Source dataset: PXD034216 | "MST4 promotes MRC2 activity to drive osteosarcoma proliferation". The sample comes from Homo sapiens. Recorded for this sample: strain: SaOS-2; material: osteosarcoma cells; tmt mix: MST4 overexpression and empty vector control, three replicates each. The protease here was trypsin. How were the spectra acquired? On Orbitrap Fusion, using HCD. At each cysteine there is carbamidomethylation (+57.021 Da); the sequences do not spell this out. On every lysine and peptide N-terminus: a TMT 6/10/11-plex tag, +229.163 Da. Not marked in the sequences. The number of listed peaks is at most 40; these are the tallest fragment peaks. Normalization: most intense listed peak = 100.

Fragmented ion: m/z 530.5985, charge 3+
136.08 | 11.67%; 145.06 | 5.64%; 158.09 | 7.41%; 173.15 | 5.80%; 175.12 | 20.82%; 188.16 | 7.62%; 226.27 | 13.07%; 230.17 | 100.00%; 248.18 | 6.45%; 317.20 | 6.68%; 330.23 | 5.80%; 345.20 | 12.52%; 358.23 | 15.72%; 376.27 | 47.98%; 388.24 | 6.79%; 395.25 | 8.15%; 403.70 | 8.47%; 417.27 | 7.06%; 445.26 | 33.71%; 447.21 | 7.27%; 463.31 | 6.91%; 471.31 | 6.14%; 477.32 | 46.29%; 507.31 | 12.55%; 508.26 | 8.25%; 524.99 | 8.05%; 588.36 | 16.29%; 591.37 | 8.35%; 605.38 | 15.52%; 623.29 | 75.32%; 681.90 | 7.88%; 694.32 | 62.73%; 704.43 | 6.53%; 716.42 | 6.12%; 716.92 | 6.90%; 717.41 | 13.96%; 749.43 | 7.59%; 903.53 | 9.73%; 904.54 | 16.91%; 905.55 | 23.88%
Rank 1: DYDAM(ox)GSQTK
Est. probability: 99%
Other candidates: none
PTMs: oxidation on M5
Calculated mass: 1588.7809 Da
Explained intensity: 59%
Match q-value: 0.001
Residues the ladder does not order: G6-S7
Fragment annotation:
136.08 | 11.67% immonium Y; 145.06 | 5.64% internal GS; 158.09 | 7.41% ?; 173.15 | 5.80% ?; 175.12 | 20.82% ?; 188.16 | 7.62% ?; 226.27 | 13.07% ?; 230.17 | 100.00% whole tag; 248.18 | 6.45% ?; 317.20 | 6.68% a1; 330.23 | 5.80% ?; 345.20 | 12.52% b1; 358.23 | 15.72% ?; 376.27 | 47.98% y1; 388.24 | 6.79% ?; 395.25 | 8.15% ?; 403.70 | 8.47% ?; 417.27 | 7.06% ?; 445.26 | 33.71% ?; 447.21 | 7.27% ?; 463.31 | 6.91% ?; 471.31 | 6.14% ?; 477.32 | 46.29% y2; 507.31 | 12.55% ?; 508.26 | 8.25% b2; 524.99 | 8.05% ?; 588.36 | 16.29% y3-NH3; 591.37 | 8.35% ?; 605.38 | 15.52% y3; 623.29 | 75.32% b3; 681.90 | 7.88% ?; 694.32 | 62.73% b4; 704.43 | 6.53% ?; 716.42 | 6.12% ?; 716.92 | 6.90% ?; 717.41 | 13.96% ?; 749.43 | 7.59% y5; 903.53 | 9.73% ?; 904.54 | 16.91% ?; 905.55 | 23.88% ?